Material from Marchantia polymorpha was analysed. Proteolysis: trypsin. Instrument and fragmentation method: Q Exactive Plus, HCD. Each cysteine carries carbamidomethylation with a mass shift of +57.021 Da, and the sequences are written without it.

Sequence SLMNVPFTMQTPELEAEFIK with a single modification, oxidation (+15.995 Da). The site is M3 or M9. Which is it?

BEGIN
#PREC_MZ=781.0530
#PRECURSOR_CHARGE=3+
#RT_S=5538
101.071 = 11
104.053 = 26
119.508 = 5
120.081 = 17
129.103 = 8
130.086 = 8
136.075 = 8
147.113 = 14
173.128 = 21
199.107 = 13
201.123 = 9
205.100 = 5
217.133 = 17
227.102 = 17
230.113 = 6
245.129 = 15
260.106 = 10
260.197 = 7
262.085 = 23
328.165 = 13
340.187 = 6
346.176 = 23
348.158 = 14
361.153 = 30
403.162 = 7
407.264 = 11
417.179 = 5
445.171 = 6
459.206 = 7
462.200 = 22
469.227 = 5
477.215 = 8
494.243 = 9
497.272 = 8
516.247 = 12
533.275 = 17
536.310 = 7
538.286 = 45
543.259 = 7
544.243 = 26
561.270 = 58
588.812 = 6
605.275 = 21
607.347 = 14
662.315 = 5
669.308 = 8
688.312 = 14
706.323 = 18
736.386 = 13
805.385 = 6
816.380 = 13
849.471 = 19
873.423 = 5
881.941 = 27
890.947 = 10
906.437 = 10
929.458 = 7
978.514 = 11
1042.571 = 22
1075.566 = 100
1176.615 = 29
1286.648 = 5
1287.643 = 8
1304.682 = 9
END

The modification is placed on M3, which gives SLM(+15.99)NVPFTMQTPELEAEFIK. Supporting ion data: b3 at 348.158, b4 at 462.200 and b5 at 561.270. Fit: M3, not M9.

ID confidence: 99%
Labelled peaks: 147.113 (y1), 260.197 (y2), 407.264 (y3), 536.310 (y4), 607.347 (y5), 736.386 (y6), 849.471 (y7), 978.514 (y8), 1075.566 (y9), 538.286 (y9++), 1176.615 (y10), 588.812 (y10++), 1304.682 (y11), 890.947 (y15++), 201.123 (b2), 348.158 (b3), 462.200 (b4), 561.270 (b5), 805.385 (b7), 906.437 (b8), 129.103 (y1-H2O), 130.086 (y1-NH3), 1287.643 (y11-NH3), 881.941 (y15-H2O++), 445.171 (b4-NH3), 497.272 (b5-CH4SO), 543.259 (b5-H2O), 544.243 (b5-NH3), 173.128 (a2), 533.275 (a5), 199.107 (TP internal), 217.133 (PF-CO internal), 227.102 (PE internal), 230.113 (QT internal), 245.129 (PF internal), 260.106 (MQ internal), 262.085 (M(+15.99)N internal), 328.165 (PFT-H2O internal), 340.187 (PEL internal), 346.176 (PFT internal), 361.153 (M(+15.99)NV internal), 469.227 (PELE internal), 477.215 (PFTM internal), 605.275 (PFTMQ internal), 669.308 (PELEAE internal), 706.323 (PFTMQT internal), 101.071 (Imm-Q), 104.053 (Imm-M), 120.081 (Imm-F)